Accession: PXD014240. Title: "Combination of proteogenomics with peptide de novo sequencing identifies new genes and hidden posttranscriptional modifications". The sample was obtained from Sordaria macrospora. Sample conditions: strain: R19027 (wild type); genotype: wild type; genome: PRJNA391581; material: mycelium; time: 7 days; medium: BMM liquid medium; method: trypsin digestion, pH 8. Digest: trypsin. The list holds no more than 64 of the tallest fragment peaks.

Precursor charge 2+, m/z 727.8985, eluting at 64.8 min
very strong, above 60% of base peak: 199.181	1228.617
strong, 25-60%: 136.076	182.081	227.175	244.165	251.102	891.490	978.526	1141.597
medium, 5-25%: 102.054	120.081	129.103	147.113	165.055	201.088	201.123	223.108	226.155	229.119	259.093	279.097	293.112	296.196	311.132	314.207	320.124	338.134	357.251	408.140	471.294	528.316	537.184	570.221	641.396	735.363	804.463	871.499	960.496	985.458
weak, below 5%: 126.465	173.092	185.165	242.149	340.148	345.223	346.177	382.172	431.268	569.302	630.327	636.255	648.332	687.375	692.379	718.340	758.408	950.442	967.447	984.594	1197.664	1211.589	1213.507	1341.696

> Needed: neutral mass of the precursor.
The calculation (m/z − 1.00728) × 2 returns 1453.782 Da.

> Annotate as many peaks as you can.
mz,ion
147.113,y1 +K
244.165,y2 +P
357.251,y3 +L
471.294,y4 +N
528.316,y5 +G
641.396,y6 +L
804.463,y7 +Y
891.490,y8 +S
978.526,y9 +S
1141.597,y10 +Y
1228.617,y11 +S
1341.696,y12 +L
227.175,b2 +LL
314.207,b3 +S
129.103,y1-18
226.155,y2-18
960.496,y9-18
1211.589,y11-17
296.196,b3-18
199.181,a2
201.123,LS internal
223.108,SY-28 internal
251.102,SY internal
320.124,SYS-18 internal
338.134,SYS internal
136.076,imm. Y

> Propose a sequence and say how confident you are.
1. LLSYSSYLGNLPK | 99%

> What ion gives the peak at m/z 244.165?
That peak, m/z 244.165, is y2: the last 2 residues (PK), charge 1+.

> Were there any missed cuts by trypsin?
Missed sites: 0.

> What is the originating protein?
Clavaminate synthase-like protein (SMACR_05800, A0A8S8ZLS0), residues 53 to 65.

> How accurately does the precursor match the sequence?
The computed m/z is 727.8981; the error is therefore +0.5 ppm.